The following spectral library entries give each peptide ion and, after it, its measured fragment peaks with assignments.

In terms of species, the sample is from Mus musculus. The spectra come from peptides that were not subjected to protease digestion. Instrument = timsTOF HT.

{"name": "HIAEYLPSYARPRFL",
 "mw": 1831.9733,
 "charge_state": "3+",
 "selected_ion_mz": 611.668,
 "peakList": [[223.157,0.03,"a2"],[251.149,0.08,"b2"],[304.181,0.02,"b3-H2O"],[314.174,0.04,"int. IAE"],[322.179,0.03],[364.150,0.02,"int. AEY"],[374.137,0.02],[415.232,0.03],[446.933,0.03],[451.231,0.05,"b4"],[489.275,0.03],[514.272,0.04],[532.328,0.02,"y4"],[532.805,0.02],[545.298,0.03,"y9-NH3++"],[545.799,0.03,"y9-NH3++ M+1"],[546.288,0.03],[553.812,0.05,"y9++"],[559.277,0.02],[562.797,0.02],[567.987,0.03],[573.974,0.18],[592.332,0.02],[600.096,0.02],[601.340,0.02,"y10-H2O++"],[606.004,0.04],[606.326,0.03],[606.669,0.04],[614.295,0.05,"b5"],[615.307,0.02],[630.325,0.02],[635.344,0.03],[647.850,0.02],[652.847,0.02],[656.741,0.02],[662.349,0.04],[691.888,0.12,"y11++"],[715.949,0.03],[716.141,0.03],[720.996,0.03],[728.382,0.03],[735.370,0.02],[735.383,0.12],[735.896,0.03],[756.403,0.19,"y12++"],[756.422,0.03],[791.902,0.02],[791.925,1.00,"y13++"],[829.443,0.02],[848.451,0.08],[848.470,0.14,"y14++"],[848.487,0.04],[848.969,0.34],[853.957,0.04],[854.444,0.02],[976.503,0.03],[976.523,0.02],[992.508,0.02],[992.540,0.03,"y8-NH3"],[993.530,0.03],[1086.542,0.02],[1089.574,0.03,"y9-NH3"],[1090.592,0.03],[1106.622,0.07,"y9"]]}
Confidence: 0.99